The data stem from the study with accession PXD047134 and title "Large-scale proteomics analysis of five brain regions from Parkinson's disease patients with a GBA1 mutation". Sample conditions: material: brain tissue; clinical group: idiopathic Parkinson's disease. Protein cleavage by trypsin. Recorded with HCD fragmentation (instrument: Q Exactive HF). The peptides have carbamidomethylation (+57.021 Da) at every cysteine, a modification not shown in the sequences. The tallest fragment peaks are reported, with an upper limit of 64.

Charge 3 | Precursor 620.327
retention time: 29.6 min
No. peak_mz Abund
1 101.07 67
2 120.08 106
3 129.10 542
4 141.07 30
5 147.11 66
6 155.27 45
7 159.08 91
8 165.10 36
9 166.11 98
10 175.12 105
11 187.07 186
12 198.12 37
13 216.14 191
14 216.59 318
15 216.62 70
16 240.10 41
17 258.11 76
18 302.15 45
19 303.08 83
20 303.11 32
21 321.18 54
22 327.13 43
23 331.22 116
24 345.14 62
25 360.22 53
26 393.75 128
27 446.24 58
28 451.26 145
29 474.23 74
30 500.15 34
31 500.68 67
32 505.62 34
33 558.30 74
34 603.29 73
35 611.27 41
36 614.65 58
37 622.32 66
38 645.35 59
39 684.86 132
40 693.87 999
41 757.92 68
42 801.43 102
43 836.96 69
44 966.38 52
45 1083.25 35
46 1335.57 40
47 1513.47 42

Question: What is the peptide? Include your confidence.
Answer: GEASKPTTADN(deam)KVIDRR
Confidence: 0.98

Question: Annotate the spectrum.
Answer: 159.08 -> a2, 166.11 -> y2(2+), 175.12 -> y1, 187.07 -> b2, 198.12 -> internal SK-H2O, 216.14 -> internal SK, 240.10 -> b3-H2O, 258.11 -> b3, 327.13 -> b4-H2O, 331.22 -> y2, 345.14 -> b4, 393.75 -> y6(2+), 451.26 -> y7(2+), 558.30 -> y15(3+), 614.65 -> precursor-NH3(3+), 645.35 -> y11(2+), 684.86 -> y12-H2O(2+), 693.87 -> y12(2+), 757.92 -> y13(2+), 801.43 -> y14(2+), 836.96 -> y15(2+)